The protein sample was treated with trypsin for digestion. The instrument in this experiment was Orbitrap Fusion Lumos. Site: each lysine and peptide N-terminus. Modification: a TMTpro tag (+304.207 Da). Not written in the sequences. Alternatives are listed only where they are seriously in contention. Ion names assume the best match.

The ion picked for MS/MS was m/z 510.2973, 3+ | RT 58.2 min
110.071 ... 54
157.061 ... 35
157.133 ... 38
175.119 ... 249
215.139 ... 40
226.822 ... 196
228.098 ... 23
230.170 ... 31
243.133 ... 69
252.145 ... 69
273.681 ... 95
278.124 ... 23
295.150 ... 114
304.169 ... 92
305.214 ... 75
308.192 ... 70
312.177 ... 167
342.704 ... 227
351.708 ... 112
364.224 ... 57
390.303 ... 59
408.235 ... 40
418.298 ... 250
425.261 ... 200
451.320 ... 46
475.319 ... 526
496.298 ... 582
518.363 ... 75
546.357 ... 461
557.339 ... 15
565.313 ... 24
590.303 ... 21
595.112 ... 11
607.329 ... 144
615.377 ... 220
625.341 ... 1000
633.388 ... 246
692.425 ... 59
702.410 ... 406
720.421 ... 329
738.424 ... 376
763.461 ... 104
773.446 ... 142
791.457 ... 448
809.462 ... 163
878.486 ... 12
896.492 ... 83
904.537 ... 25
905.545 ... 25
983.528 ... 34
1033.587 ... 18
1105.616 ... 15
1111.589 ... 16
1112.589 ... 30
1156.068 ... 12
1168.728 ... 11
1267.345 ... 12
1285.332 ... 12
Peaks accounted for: y1 +R = 175.12; y2 +H = 312.18; y3 +L = 425.26; y4 +A = 496.30; y5 +E = 625.34; y6 +I = 738.42; y7 +A = 809.46; y8 +S = 896.49; y9 +S = 983.53; y11 +GA = 1111.59; b1 +I = 418.30; b2 +G = 475.32; b3 +A = 546.36; b4 +S = 633.39; b5 +S = 720.42; b6 +A = 791.46; b7 +I = 904.54; b8 +E = 1033.59; y2-NH3 = 295.15; y3-NH3 = 408.24; y5-H2O = 607.33; y5-H2O++ = 304.17; y8-H2O = 878.49; b4-H2O = 615.38; b5-H2O = 702.41; b6-H2O = 773.45; a1 = 390.30; a3 = 518.36; a5 = 692.43; a6 = 763.46; internal-IE-CO = 215.14; internal-IE = 243.13; immonium H = 110.07; whole tag = 305.21; b7 iso1 = 905.55
Possible sequences: {"IGASSAIEALHR": "very high"}
Error: +0.5 ppm | Bonds covered: 11 of 11